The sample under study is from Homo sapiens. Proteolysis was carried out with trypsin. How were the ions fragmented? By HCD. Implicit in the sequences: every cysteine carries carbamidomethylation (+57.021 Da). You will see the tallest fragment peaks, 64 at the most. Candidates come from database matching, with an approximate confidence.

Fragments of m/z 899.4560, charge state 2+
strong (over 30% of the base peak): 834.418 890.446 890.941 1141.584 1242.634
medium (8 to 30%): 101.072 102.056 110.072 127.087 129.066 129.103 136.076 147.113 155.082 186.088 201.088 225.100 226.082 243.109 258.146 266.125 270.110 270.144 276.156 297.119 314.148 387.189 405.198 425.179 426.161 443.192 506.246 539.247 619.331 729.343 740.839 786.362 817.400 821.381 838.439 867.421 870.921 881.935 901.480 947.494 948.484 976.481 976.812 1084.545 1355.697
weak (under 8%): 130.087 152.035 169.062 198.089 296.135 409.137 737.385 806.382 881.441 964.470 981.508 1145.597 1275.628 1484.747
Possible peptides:
#1 QNAELTGHISQLTEEK: 0.99
PTMs: none
Formula: C75H124N22O29
Protein match: A-kinase anchor protein 9 (AKAP9, Q99996)
Location: 3591-3606
Organism: Homo sapiens
Neutral mass: 1796.897 Da
Order not fixed by the main ion series: Q1-N2, S10-Q11
Peak labels: a1+ (101.072), imm E (102.056), imm H (110.072), y1-H2O+ (129.103), y1-NH3+ (130.087), y1+ (147.113), internal-NA (186.088), internal-AE (201.088), b2-H2O+ (225.100), b2-NH3+ (226.082), b2+ (243.109), y2-H2O+ (258.146), y2+ (276.156), b3-H2O+ (296.135), b3-NH3+ (297.119), b3+ (314.148), y3-H2O+ (387.189), y3+ (405.198), b4-H2O+ (425.179), b4-NH3+ (426.161), b4+ (443.192), y4+ (506.246), b5-NH3+ (539.247), y5+ (619.331), y7-NH3+ (817.400), y7+ (834.418), precursor-H2O++ (890.446), precursor-NH3++ (890.941), y8+ (947.494), b9+ (964.470), y9+ (1084.545), y10+ (1141.584), y11+ (1242.634), b12-NH3+ (1275.628), y12+ (1355.697), y13+ (1484.747)